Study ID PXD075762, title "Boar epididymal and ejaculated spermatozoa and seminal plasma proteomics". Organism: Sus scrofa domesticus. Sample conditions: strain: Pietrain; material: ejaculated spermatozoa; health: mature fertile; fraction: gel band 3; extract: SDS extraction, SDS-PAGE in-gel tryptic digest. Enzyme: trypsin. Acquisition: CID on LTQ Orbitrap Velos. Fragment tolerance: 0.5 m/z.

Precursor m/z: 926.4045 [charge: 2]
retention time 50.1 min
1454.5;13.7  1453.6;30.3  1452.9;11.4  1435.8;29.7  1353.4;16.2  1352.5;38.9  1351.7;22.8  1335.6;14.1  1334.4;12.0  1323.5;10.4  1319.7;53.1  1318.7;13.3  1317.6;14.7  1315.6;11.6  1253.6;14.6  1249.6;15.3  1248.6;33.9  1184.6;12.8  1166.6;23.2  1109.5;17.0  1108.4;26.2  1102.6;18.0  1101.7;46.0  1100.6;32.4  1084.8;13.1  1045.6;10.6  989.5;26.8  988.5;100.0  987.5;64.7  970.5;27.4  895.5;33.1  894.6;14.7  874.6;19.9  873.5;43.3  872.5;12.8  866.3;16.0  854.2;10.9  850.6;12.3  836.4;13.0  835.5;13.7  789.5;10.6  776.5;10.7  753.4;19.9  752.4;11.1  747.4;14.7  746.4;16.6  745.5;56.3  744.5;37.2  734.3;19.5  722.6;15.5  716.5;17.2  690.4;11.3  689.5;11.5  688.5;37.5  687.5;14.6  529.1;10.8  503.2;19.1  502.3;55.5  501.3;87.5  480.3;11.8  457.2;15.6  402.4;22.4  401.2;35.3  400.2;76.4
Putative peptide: MDASEAM[+15.9949]IN[+0.9840]QGWTPQR (0.60); alternatively MDASEAM[+15.9949]INQ[+0.9840]GWTPQR (0.35)
Positional isomers that this scan does not fully resolve.
Measured neutral mass: 1850.794 Da
Fragment matches, taking the likeliest candidate: 400.2 is y3 | 501.3 is y4 | 687.5 is y5 | 744.5 is y6 | 872.5 is y7 | 987.5 is y8 | 1100.6 is y9 | 752.4 is b7 | 1108.4 is b10 | 1351.7 is b12 | 970.5 is y8-NH3 | 734.3 is b7-H2O | 1109.5 is b10 isotope